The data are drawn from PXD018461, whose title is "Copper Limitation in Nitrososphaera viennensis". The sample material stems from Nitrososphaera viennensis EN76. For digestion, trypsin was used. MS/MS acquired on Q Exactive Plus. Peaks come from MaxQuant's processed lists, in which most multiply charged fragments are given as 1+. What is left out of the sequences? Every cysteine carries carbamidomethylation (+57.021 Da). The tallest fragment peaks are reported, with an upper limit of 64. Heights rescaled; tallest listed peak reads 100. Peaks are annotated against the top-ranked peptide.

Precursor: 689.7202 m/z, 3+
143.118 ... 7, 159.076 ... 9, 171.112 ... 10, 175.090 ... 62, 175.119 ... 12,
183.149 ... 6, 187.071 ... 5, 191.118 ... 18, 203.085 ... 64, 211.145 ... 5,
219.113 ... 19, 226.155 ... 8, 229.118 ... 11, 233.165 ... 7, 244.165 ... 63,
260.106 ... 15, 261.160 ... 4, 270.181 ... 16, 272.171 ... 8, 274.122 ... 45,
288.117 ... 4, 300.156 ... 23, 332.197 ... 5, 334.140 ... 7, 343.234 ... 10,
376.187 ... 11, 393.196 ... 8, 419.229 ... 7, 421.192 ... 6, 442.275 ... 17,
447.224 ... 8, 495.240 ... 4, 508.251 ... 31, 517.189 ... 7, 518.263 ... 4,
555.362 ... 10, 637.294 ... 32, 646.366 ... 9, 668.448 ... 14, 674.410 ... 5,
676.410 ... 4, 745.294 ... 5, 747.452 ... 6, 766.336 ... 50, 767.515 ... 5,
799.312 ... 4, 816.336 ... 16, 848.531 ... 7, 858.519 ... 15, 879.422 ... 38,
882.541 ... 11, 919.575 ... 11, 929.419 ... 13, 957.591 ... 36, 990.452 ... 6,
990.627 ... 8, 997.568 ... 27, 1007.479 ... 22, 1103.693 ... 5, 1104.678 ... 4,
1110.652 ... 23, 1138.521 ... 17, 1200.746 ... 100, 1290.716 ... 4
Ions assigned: 175.090 a2+ | 203.085 b2+ | 226.155 y2-H2O+ | 244.165 y2+ | 274.122 b3+ | 300.156 internal LDA | 332.197 internal AFL | 334.140 internal DAF | 343.234 y3+ | 376.187 internal FLD | 393.196 a4+ | 421.192 b4+ | 447.224 internal AFLD | 674.410 y13++ | 848.531 y8+ | 919.575 y9+ | 1103.693 y11+ | 1200.746 y12+
Leading candidate: AMAFLDAFPLAAGHVLVVPK
Confidence: 99%
Competing matches: none close
Mods: none
Chemical formula: C99H155N23O23S
Mass error: +0.0 ppm
Matched intensity: 42%
Backbone bonds with an ion: 10 of 19
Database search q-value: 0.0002
Protein: Putiative histidine triad (HIT) protein (NVIE_012540, A0A060HQP8)
Position in protein: 30-49
Taxon: Nitrososphaera viennensis
Measured neutral mass: 2066.139 Da
Residues the ladder does not order: A1-M2, L5-A7, L10-A11, G13-V17, P19-K20